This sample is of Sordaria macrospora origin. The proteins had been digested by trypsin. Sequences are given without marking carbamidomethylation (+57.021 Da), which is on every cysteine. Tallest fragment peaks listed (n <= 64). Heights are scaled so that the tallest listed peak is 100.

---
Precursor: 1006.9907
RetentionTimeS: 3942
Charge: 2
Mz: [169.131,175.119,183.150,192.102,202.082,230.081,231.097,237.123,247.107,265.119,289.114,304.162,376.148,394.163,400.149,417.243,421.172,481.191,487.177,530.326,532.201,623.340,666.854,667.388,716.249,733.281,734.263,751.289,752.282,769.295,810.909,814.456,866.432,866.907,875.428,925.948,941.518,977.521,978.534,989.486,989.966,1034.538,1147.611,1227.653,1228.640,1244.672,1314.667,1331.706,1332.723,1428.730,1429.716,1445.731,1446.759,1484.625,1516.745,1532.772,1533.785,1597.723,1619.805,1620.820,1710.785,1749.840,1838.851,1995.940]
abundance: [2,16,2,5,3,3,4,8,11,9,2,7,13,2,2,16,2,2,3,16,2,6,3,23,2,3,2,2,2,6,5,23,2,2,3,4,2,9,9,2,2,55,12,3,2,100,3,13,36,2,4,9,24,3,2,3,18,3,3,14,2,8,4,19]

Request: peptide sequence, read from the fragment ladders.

The precursor m/z of 1006.9907 at charge 2+ translates to a neutral mass of 2011.967 Da.

y ladder, starting at 19.018 for water plus a proton, read from the C-terminus:
y1 175.119: +156.101 = R
y2 304.162: +129.043 = E
y3 417.243: +113.081 = L/I
y4 530.326: +113.083 = L/I
y5 667.388: +137.062 = H
y6 814.456: +147.068 = F
y7 977.521: +163.065 = Y
y8 1034.538: +57.017 = G
y9 1147.611: +113.073 = L/I
y10 1244.672: +97.061 = P
y11 1331.706: +87.034 = S
y12 1445.731: +114.025 = N
y13 1532.772: +87.041 = S
y14 1619.805: +87.033 = S
From the final y ion to the whole peptide (MH+): 393.17 = a gap of unknown composition

b ions in order from the N-terminus, measured from a proton (1.007):
b2 265.119: +264.112 = tentatively T + Y, order unknown
b3 394.163: +129.044 = E
b4 481.191: +87.028 = S
b 769.295: +288.104 = tentatively C(+57.02) + Q, order unknown
b 1838.851: +1069.556 = a gap of unknown composition
From the last b ion to the whole peptide (MH+ - H2O): 156.11 = R

So far the sequence reads [264.112]ESSNSPLGYFHLLER, with masses in place of the unread parts. L = Leu or Ile.

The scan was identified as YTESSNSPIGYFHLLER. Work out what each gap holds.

Gap 264.112 -> YT (264.111)
Total: 2011.964 Da calculated, 2011.967 Da from the precursor.

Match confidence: firm, 99%
Peak labels:
175.119: y1
202.082: SN internal
231.097: TE internal
237.123: a2
247.107: b2-H2O
265.119: b2
289.114: SSN internal
304.162: y2
376.148: b3-H2O
394.163: b3
417.243: y3
481.191: b4
530.326: y4
667.388: y5
751.289: b7-H2O
752.282: b7-NH3
769.295: b7
814.456: y6
866.432: y15-NH3^2+
977.521: y7
1034.538: y8
1147.611: y9
1227.653: y10-NH3
1244.672: y10
1314.667: y11-NH3
1331.706: y11
1428.730: y12-NH3
1445.731: y12
1532.772: y13
1619.805: y14
1838.851: b16